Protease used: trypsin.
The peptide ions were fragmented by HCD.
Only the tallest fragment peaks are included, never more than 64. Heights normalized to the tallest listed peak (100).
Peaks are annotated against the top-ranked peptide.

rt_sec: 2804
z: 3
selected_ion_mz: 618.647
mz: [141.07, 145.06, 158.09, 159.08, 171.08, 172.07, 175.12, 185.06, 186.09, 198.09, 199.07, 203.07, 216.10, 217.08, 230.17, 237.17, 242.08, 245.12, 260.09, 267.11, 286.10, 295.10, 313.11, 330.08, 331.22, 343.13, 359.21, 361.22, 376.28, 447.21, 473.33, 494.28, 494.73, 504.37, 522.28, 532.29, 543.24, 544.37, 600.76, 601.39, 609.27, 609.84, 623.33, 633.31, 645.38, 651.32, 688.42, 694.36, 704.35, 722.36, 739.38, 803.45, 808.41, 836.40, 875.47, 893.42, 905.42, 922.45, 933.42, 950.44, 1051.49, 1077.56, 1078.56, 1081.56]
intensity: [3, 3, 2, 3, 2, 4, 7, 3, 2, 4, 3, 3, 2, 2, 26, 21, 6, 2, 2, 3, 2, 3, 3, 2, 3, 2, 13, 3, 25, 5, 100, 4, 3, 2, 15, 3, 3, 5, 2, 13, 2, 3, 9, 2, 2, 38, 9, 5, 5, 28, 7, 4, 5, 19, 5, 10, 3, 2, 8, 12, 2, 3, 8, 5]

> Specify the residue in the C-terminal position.
Lysine, i.e. K.

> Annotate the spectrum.
376.28 y_1 +K(+229.16), 473.33 y_2 +P, 237.17 y_2^2, 544.37 y_3 +A, 601.39 y_4 +G, 688.42 y_5 +S, 803.45 y_6 +D, 359.21 b_1 +(+229.16)-E, 522.28 b_2 +Y, 651.32 b_3 +E, 722.36 b_4 +A, 836.40 b_5 +N, 893.42 b_6 +G, 950.44 b_7 +G, 1051.49 b_8 +T, 633.31 b_3-H2O, 704.35 b_4-H2O, 933.42 b_7-NH3, 331.22 a_1, 494.28 a_2, 623.33 a_3, 694.36 a_4, 808.41 a_5, 922.45 a_7, 141.07 int. GT-H2O, 145.06 int. SG, 158.09 int. AN-CO, 159.08 int. GT, 172.07 int. NG, 185.06 int. DS-H2O, 186.09 int. AN, 198.09 int. GGT-H2O, 199.07 int. TD-H2O, 203.07 int. DS, 216.10 int. GGT, 217.08 int. TD, 242.08 int. DSG-H2O, 260.09 int. DSG, 230.17 whole tag

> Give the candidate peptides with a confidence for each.
(+229.16)-EYEANGGTDSGAPK(+229.16)
Probability correct: 0.99
Competing matches: none found